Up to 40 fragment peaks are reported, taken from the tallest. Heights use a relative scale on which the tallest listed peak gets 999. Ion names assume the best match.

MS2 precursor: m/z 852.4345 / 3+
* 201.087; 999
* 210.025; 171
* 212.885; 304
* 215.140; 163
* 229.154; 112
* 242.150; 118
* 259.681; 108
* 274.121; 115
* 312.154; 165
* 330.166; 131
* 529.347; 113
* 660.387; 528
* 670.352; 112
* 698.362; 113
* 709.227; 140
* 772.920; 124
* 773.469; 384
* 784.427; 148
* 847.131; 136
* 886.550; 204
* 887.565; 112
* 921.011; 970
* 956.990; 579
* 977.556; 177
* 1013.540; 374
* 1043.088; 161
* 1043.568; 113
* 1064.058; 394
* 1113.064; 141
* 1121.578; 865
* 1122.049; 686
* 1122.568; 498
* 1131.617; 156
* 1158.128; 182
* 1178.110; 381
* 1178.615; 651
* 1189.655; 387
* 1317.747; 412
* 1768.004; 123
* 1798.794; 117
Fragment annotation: 529.347 -> y4; 660.387 -> y5 +M; 773.469 -> y6 +I; 886.550 -> y7 +L; 1189.655 -> y10 +DST; 1317.747 -> y11 +K; 784.427 -> y13^2 +SY; 956.990 -> y16^2 +SEE; 1013.540 -> y17^2 +L; 1064.058 -> y18^2 +T; 1121.578 -> y19^2 +D; 1178.110 -> y20^2 +L; 201.087 -> b2 +AE; 1113.064 -> y19-17^2; 215.140 -> int TL; 242.150 -> int QL; 312.154 -> int LDT-18; 330.166 -> int LDT; 1178.615 -> y20^2 iso1
Ranking:
#1 AELDTLSEESYKDSTLIMQLLR: 0.99
Modifications: none
Elemental formula: C110H183N27O40S
Error: -0.8 ppm
Residues the ladder does not order: A1-E2, S7-E9, S10-Y11, D13-T15, Q19-R22

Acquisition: Material from Homo sapiens was analysed. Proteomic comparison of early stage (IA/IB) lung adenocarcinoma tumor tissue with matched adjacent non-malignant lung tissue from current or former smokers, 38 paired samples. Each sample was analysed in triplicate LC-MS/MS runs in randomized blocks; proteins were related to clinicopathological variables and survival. Sample conditions: material: lung tissue; clinical group: lung adenocarcinoma tumor; method: nanoLC-MS/MS, Q Exactive Plus, data-dependent, label-free. The experiment used HCD for fragmentation.